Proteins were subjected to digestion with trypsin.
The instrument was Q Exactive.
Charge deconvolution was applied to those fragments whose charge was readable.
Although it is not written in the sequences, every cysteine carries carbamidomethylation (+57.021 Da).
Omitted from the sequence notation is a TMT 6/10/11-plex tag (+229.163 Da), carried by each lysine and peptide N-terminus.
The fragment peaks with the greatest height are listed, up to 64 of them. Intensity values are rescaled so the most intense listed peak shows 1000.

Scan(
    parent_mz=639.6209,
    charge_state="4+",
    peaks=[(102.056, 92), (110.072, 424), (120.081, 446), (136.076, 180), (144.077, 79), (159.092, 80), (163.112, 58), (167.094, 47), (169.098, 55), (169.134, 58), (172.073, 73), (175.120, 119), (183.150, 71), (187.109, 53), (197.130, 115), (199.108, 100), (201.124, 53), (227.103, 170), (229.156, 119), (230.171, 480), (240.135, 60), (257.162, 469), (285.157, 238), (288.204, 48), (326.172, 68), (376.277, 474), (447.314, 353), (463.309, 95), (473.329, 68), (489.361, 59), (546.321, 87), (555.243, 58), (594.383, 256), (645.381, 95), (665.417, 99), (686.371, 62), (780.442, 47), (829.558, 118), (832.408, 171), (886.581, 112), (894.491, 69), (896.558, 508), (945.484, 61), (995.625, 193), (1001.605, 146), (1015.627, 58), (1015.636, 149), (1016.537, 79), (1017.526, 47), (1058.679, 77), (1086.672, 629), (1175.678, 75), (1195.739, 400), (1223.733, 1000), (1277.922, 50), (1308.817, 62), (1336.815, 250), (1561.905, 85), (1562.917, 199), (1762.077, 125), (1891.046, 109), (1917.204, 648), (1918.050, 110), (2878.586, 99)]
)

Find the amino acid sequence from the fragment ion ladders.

The precursor at m/z 639.6209, charge 4+, has a neutral mass of 2554.454 Da.

With water plus a proton (19.018) as the starting point, the y ladder from the C-terminus reads:
y1 376.277: +357.259 = K(+229.16)
y2 447.314: +71.037 = A
y3 594.383: +147.069 = F
y4 665.417: +71.034 = A
y5 780.442: +115.025 = D
y6 894.491: +114.049 = N
MH+ - last y ion: 1660.97 = an unread stretch

b fragments, read from the N-terminus, starting with one proton (1.007):
b? 829.558: +828.551 = an unread stretch
b? 1015.636: +186.078 = W
b? 1086.672: +71.036 = A
b? 1223.733: +137.061 = H
b? 1336.815: +113.082 = L/I
b? 1562.917: +226.102 = a mass that would fit E + P
b? 1891.046: +328.129 = an unread stretch

Given the precursor mass, the b ion at 1562.917 and the y ion at 894.491 break bonds that are 99.06 apart: V

Putting the steps together: <828.551>WAHL<226.102>VNDAFAK. This is not a full sequence. L = Leu or Ile.

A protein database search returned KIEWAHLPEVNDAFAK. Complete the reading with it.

Gap 828.551 -> [TMT6plex]-K[TMT6plex]IE (828.547)
Gap 226.102 -> PE (226.095)
Total: 2554.452 Da calculated, 2554.454 Da from the precursor.

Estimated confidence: 99%
Peak labels: 102.056 is E immonium, 110.072 is H immonium, 120.081 is F immonium, 159.092 is W immonium, 199.108 is PE-CO internal, 227.103 is PE internal, 230.171 is cleaved tag, 326.172 is PEV internal, 376.277 is y1, 447.314 is y2, 555.243 is PEVND internal, 594.383 is y3, 665.417 is y4, 780.442 is y5, 829.558 is b3, 894.491 is y6, 1015.636 is b4, 1058.679 is a5, 1086.672 is b5, 1195.739 is a6, 1223.733 is b6, 1308.817 is a7, 1336.815 is b7, 1562.917 is b9, 1891.046 is b12